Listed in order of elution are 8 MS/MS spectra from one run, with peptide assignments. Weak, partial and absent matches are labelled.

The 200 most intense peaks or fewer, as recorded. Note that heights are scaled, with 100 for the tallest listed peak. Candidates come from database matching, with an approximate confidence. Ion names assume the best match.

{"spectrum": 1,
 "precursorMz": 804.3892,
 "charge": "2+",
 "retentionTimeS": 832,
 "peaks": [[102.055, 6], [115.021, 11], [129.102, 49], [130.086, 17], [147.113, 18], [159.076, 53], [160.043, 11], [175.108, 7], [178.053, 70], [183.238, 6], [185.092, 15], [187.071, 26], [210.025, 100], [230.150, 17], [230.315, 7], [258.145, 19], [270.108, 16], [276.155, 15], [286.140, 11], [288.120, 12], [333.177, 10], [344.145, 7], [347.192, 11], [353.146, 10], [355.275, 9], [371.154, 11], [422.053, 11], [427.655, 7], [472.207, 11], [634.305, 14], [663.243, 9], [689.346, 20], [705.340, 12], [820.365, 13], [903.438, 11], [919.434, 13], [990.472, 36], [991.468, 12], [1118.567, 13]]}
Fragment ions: {"147.113": "y1", "276.155": "y2", "347.192": "y3", "634.305": "y5", "705.340": "y6", "820.365": "y7", "919.434": "y8", "990.472": "y9", "1118.567": "y10", "187.071": "b2", "288.120": "b3", "689.346": "b7", "903.438": "b9", "129.102": "y1-H2O", "130.086": "y1-NH3", "258.145": "y2-H2O", "270.108": "b3-H2O", "371.154": "b4-H2O", "472.207": "b5-H2O", "159.076": "a2", "230.150": "internal TK", "286.140": "internal AVD", "102.055": "immonium E", "991.468": "y9 isotope"}
Rank 1: GETTTKAVDAE[+57.0215]TAEK (0.70); or something else (0.30)

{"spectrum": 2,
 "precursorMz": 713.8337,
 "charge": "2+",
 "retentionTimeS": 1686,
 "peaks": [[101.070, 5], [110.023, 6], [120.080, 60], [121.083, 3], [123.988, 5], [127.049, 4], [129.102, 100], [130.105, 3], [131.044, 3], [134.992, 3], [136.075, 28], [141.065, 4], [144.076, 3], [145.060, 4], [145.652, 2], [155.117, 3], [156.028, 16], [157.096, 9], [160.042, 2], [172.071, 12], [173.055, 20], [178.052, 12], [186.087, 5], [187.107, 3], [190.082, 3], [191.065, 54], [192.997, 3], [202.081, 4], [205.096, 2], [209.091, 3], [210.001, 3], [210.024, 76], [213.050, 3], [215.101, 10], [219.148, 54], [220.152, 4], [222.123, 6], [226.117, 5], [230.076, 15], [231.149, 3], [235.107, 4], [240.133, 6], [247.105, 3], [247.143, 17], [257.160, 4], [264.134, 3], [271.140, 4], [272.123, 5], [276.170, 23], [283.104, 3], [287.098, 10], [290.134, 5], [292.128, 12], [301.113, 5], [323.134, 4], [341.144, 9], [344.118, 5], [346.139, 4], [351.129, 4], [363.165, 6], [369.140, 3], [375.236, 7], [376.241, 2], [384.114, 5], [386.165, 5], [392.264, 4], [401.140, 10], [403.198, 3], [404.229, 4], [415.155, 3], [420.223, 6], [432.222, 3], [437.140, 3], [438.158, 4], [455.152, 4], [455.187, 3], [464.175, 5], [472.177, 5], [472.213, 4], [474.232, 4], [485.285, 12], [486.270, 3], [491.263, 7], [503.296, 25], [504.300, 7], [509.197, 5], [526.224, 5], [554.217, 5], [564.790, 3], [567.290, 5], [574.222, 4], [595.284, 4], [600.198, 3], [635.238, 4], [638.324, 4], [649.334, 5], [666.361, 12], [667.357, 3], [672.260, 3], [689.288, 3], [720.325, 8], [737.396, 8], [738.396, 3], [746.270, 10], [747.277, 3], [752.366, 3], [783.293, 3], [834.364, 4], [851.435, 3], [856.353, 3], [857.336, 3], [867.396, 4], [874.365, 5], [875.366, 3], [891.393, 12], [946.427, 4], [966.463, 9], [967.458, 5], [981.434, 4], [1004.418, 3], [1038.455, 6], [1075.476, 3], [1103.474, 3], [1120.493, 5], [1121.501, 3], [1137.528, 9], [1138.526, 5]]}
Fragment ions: {"191.065": "y2", "290.134": "y3", "247.143": "b2", "375.236": "b3", "503.296": "b4", "666.361": "b5", "737.396": "b6", "851.435": "b7", "966.463": "b8", "1137.528": "b10", "173.055": "y2-H2O", "272.123": "y3-H2O", "672.260": "y7-H2O", "485.285": "b4-H2O", "486.270": "b4-NH3", "649.334": "b5-NH3", "1120.493": "b10-NH3", "219.148": "a2", "271.140": "internal NGV", "287.098": "internal DNG", "301.113": "internal AND", "344.118": "internal NDN", "363.165": "internal QYA", "386.165": "internal DNGV", "401.140": "internal NDNG", "404.229": "internal FKQ", "415.155": "internal ANDN", "420.223": "internal KQY", "464.175": "internal YAND", "491.263": "internal KQYA", "567.290": "internal FKQY", "101.070": "immonium Q", "120.080": "immonium F", "136.075": "immonium Y", "121.083": "immonium F isotope", "220.152": "a2 isotope", "376.241": "b3 isotope", "504.300": "b4 isotope", "738.396": "b6 isotope", "1121.501": "b10-NH3 isotope", "1138.526": "b10 isotope"}
Rank 1: VFKQYANDNGVDG (0.99)
Monoisotopic mass: 1425.6525 Da; Error: +0.3 ppm; Explained intensity: 44%; Residues whose order the peaks leave open: V1-F2, N9-G10, D12-G13

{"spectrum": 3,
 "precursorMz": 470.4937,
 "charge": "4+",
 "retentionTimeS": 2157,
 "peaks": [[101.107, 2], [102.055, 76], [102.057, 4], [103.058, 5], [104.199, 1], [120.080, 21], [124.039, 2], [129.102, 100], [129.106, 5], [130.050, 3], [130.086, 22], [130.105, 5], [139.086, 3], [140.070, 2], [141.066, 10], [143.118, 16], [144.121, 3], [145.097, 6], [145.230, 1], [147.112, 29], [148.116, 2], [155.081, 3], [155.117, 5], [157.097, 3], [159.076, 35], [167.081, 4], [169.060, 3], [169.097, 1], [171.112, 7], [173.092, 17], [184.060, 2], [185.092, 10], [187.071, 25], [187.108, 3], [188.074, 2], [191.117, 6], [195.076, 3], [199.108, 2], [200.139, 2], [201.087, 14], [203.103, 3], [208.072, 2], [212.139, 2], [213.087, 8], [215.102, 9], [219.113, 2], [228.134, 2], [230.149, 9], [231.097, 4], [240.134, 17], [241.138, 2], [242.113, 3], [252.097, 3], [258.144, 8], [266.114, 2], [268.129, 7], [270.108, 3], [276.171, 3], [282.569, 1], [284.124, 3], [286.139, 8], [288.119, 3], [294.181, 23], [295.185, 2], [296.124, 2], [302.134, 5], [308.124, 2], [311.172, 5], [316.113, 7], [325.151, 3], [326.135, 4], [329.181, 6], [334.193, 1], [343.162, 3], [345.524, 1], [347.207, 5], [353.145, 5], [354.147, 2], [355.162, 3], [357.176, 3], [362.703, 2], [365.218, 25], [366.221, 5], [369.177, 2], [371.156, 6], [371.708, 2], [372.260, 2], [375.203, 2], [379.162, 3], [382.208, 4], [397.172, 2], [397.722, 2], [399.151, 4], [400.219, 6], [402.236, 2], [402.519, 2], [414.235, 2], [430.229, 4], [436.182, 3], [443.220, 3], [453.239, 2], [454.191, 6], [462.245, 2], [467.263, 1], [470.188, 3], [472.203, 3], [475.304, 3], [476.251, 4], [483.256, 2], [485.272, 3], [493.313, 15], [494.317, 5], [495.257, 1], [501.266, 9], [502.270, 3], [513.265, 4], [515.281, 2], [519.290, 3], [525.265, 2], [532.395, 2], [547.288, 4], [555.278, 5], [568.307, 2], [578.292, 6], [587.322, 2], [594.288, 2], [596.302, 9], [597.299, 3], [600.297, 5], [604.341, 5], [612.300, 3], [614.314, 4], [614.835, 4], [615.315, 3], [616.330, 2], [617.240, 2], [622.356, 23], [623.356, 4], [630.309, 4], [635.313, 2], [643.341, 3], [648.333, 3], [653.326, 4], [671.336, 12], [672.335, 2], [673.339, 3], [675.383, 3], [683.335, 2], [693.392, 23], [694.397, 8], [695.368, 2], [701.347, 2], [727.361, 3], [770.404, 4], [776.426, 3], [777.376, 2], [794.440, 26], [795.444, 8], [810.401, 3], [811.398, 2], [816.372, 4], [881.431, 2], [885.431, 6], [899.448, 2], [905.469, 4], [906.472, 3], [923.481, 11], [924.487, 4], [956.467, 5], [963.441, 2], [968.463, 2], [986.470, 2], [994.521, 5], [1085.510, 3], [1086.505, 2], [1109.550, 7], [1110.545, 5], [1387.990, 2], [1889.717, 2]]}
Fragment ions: {"147.112": "y1", "294.181": "y2", "365.218": "y3", "493.313": "y4", "622.356": "y5", "693.392": "y6", "794.440": "y7", "397.722": "y7^2", "923.481": "y8", "462.245": "y8^2", "994.521": "y9", "1109.550": "y10", "555.278": "y10^2", "187.071": "b2", "288.119": "b3", "371.156": "b4", "472.203": "b5", "600.297": "b6", "671.336": "b7", "770.404": "b8", "885.431": "b9", "443.220": "b9^2", "956.467": "b10", "1085.510": "b11", "129.102": "y1-H2O", "130.086": "y1-NH3", "276.171": "y2-H2O", "347.207": "y3-H2O", "475.304": "y4-H2O", "604.341": "y5-H2O", "675.383": "y6-H2O", "776.426": "y7-H2O", "905.469": "y8-H2O", "453.239": "y8-H2O^2", "596.302": "y11-NH3^2", "695.368": "y13-H2O^2", "169.060": "b2-H2O", "270.108": "b3-H2O", "353.145": "b4-H2O", "454.191": "b5-H2O", "653.326": "b7-H2O", "159.076": "a2", "343.162": "a4", "643.341": "a7", "143.118": "internal AV-CO", "145.097": "internal TA-CO", "155.081": "internal TA-H2O", "157.097": "internal TT[-18.0106]-CO", "167.081": "internal TT[-18.0106]-H2O", "171.112": "internal AV", "173.092": "internal TA", "185.092": "internal TT[-18.0106]", "187.108": "internal VD-CO", "191.117": "internal AF-CO", "200.139": "internal KA", "201.087": "internal AE", "203.103": "internal ET-CO", "212.139": "internal TK-H2O", "213.087": "internal ET-H2O", "215.102": "internal VD", "219.113": "internal AF", "230.149": "internal TK", "231.097": "internal ET", "240.134": "internal EK-H2O", "258.144": "internal EK", "268.129": "internal TT[-18.0106]T-H2O", "284.124": "internal AET-H2O", "286.139": "internal TT[-18.0106]T", "302.134": "internal AET", "311.172": "internal AEK-H2O", "316.113": "internal DAE", "329.181": "internal AEK", "357.176": "internal AVDA", "400.219": "internal AEKA", "414.235": "internal TT[-18.0106]TK", "430.229": "internal TAEK", "476.251": "internal EKAF", "101.107": "immonium K", "102.055": "immonium E", "120.080": "immonium F", "103.058": "immonium E isotope", "144.121": "internal AV-CO isotope", "148.116": "y1 isotope", "188.074": "b2 isotope", "241.138": "internal EK-H2O isotope", "295.185": "y2 isotope", "354.147": "b4-H2O isotope", "366.221": "y3 isotope", "494.317": "y4 isotope", "623.356": "y5 isotope", "672.335": "b7 isotope", "694.397": "y6 isotope", "795.444": "y7 isotope", "906.472": "y8-H2O isotope", "924.487": "y8 isotope", "1086.505": "b11 isotope", "1110.545": "y10 isotope"}
Rank 1: GETT[-18.0106]TKAVDAETAEKAFK (0.40); or GET[-18.0106]TTKAVDAETAEKAFK (0.40); or GETTT[-18.0106]KAVDAETAEKAFK (0.10)

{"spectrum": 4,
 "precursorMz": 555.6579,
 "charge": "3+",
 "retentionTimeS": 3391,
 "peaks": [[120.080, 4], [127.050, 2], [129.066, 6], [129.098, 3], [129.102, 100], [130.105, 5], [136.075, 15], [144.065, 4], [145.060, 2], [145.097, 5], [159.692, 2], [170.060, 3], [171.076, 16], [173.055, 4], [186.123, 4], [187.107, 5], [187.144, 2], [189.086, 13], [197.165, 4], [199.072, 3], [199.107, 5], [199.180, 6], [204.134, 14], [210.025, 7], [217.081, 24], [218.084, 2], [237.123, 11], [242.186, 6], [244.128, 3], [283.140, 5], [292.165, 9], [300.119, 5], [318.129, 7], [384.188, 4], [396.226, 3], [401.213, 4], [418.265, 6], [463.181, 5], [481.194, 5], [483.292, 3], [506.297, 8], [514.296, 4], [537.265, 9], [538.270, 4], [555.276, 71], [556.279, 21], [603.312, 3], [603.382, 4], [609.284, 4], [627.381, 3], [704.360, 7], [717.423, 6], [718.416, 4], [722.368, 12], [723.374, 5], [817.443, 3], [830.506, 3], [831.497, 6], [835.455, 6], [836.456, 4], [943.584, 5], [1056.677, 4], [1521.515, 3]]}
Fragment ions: none made
Rank 1: unknown

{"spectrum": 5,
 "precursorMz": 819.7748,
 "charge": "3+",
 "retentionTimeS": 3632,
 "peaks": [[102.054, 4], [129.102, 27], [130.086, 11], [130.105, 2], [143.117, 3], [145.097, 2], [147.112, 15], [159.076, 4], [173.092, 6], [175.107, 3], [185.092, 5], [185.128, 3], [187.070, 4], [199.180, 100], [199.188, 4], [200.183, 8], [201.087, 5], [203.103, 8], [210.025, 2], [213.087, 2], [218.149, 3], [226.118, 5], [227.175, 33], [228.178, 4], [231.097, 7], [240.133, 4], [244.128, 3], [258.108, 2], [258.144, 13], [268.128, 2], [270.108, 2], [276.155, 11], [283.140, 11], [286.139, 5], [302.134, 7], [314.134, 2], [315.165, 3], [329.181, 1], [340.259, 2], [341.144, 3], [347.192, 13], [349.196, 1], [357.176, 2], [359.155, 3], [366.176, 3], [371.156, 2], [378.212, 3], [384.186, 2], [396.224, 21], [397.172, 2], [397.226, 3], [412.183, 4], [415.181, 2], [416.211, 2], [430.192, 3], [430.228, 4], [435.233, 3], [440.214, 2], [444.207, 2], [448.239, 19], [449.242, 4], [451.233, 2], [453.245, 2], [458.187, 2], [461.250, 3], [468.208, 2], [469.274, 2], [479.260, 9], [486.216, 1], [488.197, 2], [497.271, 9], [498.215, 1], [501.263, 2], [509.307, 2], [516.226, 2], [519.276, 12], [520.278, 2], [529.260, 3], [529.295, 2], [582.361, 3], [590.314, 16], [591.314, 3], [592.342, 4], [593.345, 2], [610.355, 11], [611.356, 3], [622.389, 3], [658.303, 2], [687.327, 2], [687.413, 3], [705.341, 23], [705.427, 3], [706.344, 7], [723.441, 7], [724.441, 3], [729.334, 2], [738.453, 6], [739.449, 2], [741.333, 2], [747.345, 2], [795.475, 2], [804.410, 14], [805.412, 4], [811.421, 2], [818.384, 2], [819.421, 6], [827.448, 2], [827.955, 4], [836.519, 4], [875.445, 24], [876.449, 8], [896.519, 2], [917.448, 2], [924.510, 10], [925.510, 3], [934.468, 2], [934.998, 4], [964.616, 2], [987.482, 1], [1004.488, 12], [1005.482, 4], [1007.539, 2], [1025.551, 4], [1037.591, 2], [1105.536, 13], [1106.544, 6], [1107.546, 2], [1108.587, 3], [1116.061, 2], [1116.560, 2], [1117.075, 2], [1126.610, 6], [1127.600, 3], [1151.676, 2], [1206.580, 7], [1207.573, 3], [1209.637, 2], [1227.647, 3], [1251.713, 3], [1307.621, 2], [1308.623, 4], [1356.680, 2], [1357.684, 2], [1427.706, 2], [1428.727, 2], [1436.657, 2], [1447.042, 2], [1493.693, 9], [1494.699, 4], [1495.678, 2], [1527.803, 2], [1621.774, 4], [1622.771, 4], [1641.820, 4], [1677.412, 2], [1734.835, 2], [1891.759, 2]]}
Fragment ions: {"147.112": "y1", "276.155": "y2", "347.192": "y3", "448.239": "y4", "519.276": "y5", "590.314": "y6", "705.341": "y7", "804.410": "y8", "875.445": "y9", "1004.488": "y10", "1105.536": "y11", "1206.580": "y12", "1307.621": "y13", "1493.693": "y15", "747.345": "y15^2", "1621.774": "y16", "1116.061": "y22^2", "227.175": "b2", "340.259": "b3", "622.389": "b6", "723.441": "b7", "836.519": "b8", "964.616": "b9", "827.448": "b16^2", "129.102": "y1-H2O", "130.086": "y1-NH3", "258.144": "y2-H2O", "329.181": "y3-H2O", "430.228": "y4-H2O", "501.263": "y5-H2O", "687.327": "y7-H2O", "705.427": "b7-H2O", "199.180": "a2", "145.097": "internal AT-CO", "159.076": "internal GE-CO", "173.092": "internal AT", "175.107": "internal TT-CO", "185.092": "internal TT-H2O", "187.070": "internal GE", "201.087": "internal EA", "203.103": "internal TT", "213.087": "internal ET-H2O", "226.118": "internal AAT-H2O", "231.097": "internal ET", "244.128": "internal AAT", "258.108": "internal DAA", "268.128": "internal LN[-17.0265]G", "283.140": "internal N[-17.0265]GK", "286.139": "internal AVD", "302.134": "internal TEA", "315.165": "internal KGE", "357.176": "internal AVDA", "359.155": "internal DAAT", "384.186": "internal N[-17.0265]GKT", "396.224": "internal LN[-17.0265]GK", "415.181": "internal EAVD", "416.211": "internal KGET", "102.054": "immonium E", "130.105": "y1-H2O isotope", "200.183": "a2 isotope", "228.178": "b2 isotope", "397.226": "internal LN[-17.0265]GK isotope", "449.242": "y4 isotope", "520.278": "y5 isotope", "591.314": "y6 isotope", "706.344": "y7 isotope", "724.441": "b7 isotope", "805.412": "y8 isotope", "876.449": "y9 isotope", "1106.544": "y11 isotope", "1107.546": "y11 2nd isotope", "1116.560": "y22^2 isotope", "1207.573": "y12 isotope", "1308.623": "y13 isotope", "1494.699": "y15 isotope", "1622.771": "y16 isotope"}
Rank 1: LILN[-17.0265]GKTLKGETTTEAVDAATAEK (0.60); or something else (0.40)

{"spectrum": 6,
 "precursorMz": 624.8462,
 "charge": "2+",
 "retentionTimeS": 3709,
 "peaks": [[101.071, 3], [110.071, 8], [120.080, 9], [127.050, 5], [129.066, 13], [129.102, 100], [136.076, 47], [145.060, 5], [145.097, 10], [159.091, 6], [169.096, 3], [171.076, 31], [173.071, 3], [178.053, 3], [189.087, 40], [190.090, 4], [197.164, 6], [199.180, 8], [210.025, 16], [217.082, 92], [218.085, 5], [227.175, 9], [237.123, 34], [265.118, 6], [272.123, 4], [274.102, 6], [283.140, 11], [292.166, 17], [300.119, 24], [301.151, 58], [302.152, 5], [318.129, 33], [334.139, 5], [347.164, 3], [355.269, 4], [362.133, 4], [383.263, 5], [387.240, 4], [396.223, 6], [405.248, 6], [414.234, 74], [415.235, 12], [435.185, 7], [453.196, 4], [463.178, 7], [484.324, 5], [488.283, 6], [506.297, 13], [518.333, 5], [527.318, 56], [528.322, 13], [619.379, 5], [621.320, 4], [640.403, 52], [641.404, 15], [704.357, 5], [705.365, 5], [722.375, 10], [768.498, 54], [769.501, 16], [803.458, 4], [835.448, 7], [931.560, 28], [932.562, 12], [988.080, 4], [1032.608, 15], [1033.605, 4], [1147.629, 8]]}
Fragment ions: {"301.151": "y3", "414.234": "y4", "527.318": "y5", "640.403": "y6", "768.498": "y7", "931.560": "y8", "1032.608": "y9", "1147.629": "y10", "217.082": "b2", "318.129": "b3", "722.375": "b6", "835.448": "b7", "129.102": "y1-H2O", "283.140": "y3-H2O", "396.223": "y4-H2O", "300.119": "b3-H2O", "463.178": "b4-H2O", "704.357": "b6-H2O", "189.087": "a2", "199.180": "internal LI-CO", "227.175": "internal LI", "237.123": "internal TY-CO", "265.118": "internal TY", "292.166": "internal YK", "355.269": "internal KLI", "405.248": "internal YKL", "506.297": "internal TYKL", "518.333": "internal YKLI", "136.076": "immonium Y", "190.090": "a2 isotope", "218.085": "b2 isotope", "302.152": "y3 isotope", "415.235": "y4 isotope", "528.322": "y5 isotope", "641.404": "y6 isotope", "769.501": "y7 isotope", "932.562": "y8 isotope", "1033.605": "y9 isotope"}
Rank 1: TDTYKLILN[-17.0265]GK (0.65); or something else (0.35)

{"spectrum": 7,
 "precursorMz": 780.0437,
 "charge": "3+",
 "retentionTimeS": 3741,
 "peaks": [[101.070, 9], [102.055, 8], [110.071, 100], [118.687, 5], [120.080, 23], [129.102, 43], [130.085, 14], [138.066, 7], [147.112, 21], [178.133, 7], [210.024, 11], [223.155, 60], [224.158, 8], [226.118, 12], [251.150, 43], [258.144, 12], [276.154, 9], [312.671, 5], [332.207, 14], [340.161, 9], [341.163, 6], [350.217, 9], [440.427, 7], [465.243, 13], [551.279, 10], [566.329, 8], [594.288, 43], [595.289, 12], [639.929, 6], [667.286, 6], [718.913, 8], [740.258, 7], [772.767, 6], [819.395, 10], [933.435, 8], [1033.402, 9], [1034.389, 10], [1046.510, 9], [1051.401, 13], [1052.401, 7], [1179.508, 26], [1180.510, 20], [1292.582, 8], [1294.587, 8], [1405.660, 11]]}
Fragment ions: {"147.112": "y1", "276.154": "y2", "551.279": "y4", "1051.401": "y8", "1179.508": "y9", "1292.582": "y10", "1405.660": "y11", "251.150": "b2", "350.217": "b3", "465.243": "b4", "594.288": "b5", "819.395": "b7", "933.435": "b8", "1046.510": "b9", "129.102": "y1-H2O", "130.085": "y1-NH3", "258.144": "y2-H2O", "1033.402": "y8-H2O", "1034.389": "y8-NH3", "332.207": "b3-H2O", "223.155": "a2", "226.118": "internal PQ", "340.161": "internal PQN", "566.329": "internal PQNLI", "101.070": "immonium Q", "102.055": "immonium E", "110.071": "immonium H", "120.080": "immonium F", "224.158": "a2 isotope", "595.289": "b5 isotope", "1052.401": "y8 isotope", "1180.510": "y9 isotope"}
Rank 1: HLVDEPQNLIKQN[-17.0265]C[+57.0215]DQFEK (0.55); or HLVDEPQNLIKQ[-17.0265]NC[+57.0215]DQFEK (0.20); or something else (0.25)

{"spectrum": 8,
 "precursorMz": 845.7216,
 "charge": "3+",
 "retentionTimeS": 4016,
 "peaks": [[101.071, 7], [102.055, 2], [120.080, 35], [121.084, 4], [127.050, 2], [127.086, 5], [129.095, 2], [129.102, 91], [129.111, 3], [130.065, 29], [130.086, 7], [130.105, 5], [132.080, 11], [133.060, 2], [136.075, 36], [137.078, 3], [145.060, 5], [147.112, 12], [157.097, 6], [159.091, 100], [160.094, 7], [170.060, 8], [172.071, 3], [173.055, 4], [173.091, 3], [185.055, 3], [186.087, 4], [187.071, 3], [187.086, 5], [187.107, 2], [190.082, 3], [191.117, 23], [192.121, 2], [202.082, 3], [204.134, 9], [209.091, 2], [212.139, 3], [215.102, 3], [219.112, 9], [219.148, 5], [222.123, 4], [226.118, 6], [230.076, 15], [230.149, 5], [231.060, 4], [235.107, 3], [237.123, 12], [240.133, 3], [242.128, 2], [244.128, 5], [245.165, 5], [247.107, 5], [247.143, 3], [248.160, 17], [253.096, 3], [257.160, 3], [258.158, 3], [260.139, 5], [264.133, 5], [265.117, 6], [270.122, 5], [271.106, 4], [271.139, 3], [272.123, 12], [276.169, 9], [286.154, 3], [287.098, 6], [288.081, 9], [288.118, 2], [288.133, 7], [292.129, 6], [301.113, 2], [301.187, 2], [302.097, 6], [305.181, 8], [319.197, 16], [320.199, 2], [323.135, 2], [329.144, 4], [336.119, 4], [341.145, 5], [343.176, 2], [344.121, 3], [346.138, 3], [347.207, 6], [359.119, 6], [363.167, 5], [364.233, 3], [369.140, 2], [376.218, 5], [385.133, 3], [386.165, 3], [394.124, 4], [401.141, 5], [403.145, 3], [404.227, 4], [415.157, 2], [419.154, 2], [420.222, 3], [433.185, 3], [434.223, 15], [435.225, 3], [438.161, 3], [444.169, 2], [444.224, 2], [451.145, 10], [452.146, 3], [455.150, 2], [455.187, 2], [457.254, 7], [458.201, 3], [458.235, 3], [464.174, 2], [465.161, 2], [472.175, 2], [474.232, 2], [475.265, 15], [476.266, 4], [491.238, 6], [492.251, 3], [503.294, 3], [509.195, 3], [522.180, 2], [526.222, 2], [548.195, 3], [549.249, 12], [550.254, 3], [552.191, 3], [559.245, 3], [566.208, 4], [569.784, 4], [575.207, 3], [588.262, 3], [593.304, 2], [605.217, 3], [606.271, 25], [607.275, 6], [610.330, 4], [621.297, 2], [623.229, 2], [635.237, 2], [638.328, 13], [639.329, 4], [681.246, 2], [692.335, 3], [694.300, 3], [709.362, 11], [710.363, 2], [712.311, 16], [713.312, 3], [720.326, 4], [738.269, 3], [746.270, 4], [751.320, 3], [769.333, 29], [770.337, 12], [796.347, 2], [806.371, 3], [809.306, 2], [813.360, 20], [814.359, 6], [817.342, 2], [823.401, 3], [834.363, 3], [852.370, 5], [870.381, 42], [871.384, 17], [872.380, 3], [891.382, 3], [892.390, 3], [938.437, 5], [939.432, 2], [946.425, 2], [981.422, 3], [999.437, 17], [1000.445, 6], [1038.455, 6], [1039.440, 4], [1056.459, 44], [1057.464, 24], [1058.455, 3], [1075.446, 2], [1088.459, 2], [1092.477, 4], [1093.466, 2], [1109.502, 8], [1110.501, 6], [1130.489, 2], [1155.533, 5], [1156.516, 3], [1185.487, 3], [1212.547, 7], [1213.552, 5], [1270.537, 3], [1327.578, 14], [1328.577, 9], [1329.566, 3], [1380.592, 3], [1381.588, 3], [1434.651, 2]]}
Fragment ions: {"147.112": "y1", "248.160": "y2", "319.197": "y3", "434.223": "y4", "606.271": "y5", "769.333": "y6", "870.381": "y7", "1056.459": "y8", "1155.533": "y9", "1212.547": "y10", "1327.578": "y11", "219.112": "b2", "347.207": "b3", "475.265": "b4", "638.328": "b5", "709.362": "b6", "823.401": "b7", "938.437": "b8", "1109.502": "b10", "129.102": "y1-H2O", "130.086": "y1-NH3", "230.149": "y2-H2O", "301.187": "y3-H2O", "588.262": "y5-H2O", "751.320": "y6-H2O", "852.370": "y7-H2O", "1038.455": "y8-H2O", "1039.440": "y8-NH3", "457.254": "b4-H2O", "458.235": "b4-NH3", "621.297": "b5-NH3", "692.335": "b6-NH3", "1092.477": "b10-NH3", "191.117": "a2", "610.330": "a5", "145.060": "internal DG-CO", "157.097": "internal GV", "172.071": "internal NG", "173.055": "internal DG", "173.091": "internal AT", "186.087": "internal AN", "187.071": "internal DA", "187.107": "internal VD-CO", "202.082": "internal ND-CO", "215.102": "internal VD", "230.076": "internal ND", "235.107": "internal YA", "237.123": "internal TY-CO", "247.107": "internal TY-H2O", "257.160": "internal KQ", "258.158": "internal VW-CO", "260.139": "internal WT-CO", "264.133": "internal QY-CO", "265.117": "internal TY", "270.122": "internal WT-H2O", "271.139": "internal NGV", "272.123": "internal GVD", "276.169": "internal FK", "286.154": "internal VW", "287.098": "internal DNG", "288.081": "internal D[+57.0215]D", "288.118": "internal DAT", "288.133": "internal WT", "292.129": "internal QY", "301.113": "internal AND", "329.144": "internal GVDG", "336.119": "internal YD[+57.0215]", "343.176": "internal GVW", "344.121": "internal NDN", "359.119": "internal D[+57.0215]DA", "363.167": "internal QYA", "386.165": "internal DNGV", "401.141": "internal NDNG", "404.227": "internal FKQ", "415.157": "internal ANDN", "420.222": "internal KQY", "444.224": "internal GVWT", "451.145": "internal YD[+57.0215]D", "458.201": "internal DGVW", "464.174": "internal YAND", "522.180": "internal YD[+57.0215]DA", "552.191": "internal TYD[+57.0215]D", "101.071": "immonium Q", "120.080": "immonium F", "136.075": "immonium Y", "159.091": "immonium W", "121.084": "immonium F isotope", "137.078": "immonium Y isotope", "160.094": "immonium W isotope", "192.121": "a2 isotope", "320.199": "y3 isotope", "435.225": "y4 isotope", "452.146": "internal YD[+57.0215]D isotope", "476.266": "b4 isotope", "607.275": "y5 isotope", "639.329": "b5 isotope", "710.363": "b6 isotope", "770.337": "y6 isotope", "871.384": "y7 isotope", "872.380": "y7 2nd isotope", "939.432": "b8 isotope", "1057.464": "y8 isotope", "1110.501": "b10 isotope", "1213.552": "y10 isotope", "1328.577": "y11 isotope"}
Rank 1: AFKQYANDNGVDGVWTYD[+57.0215]DATK (0.65); or AFKQYANDNGVDGVWTYDD[+57.0215]ATK (0.10); or something else (0.25)

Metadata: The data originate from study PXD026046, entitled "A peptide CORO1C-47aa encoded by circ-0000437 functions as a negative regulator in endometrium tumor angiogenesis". This sample is of Homo sapiens origin. Proteins bound to the tagged peptide were pulled down from two endometrial cancer cell lines with anti-HA antibody and compared with IgG control pull-downs to find interaction partners. Experimental condition: strain: HEC-1-B; material: cells; treatment: anti-HA immunoprecipitation. Protein cleavage by trypsin. The peptide ions were fragmented by HCD; the mass spectrometer was LTQ Orbitrap Elite.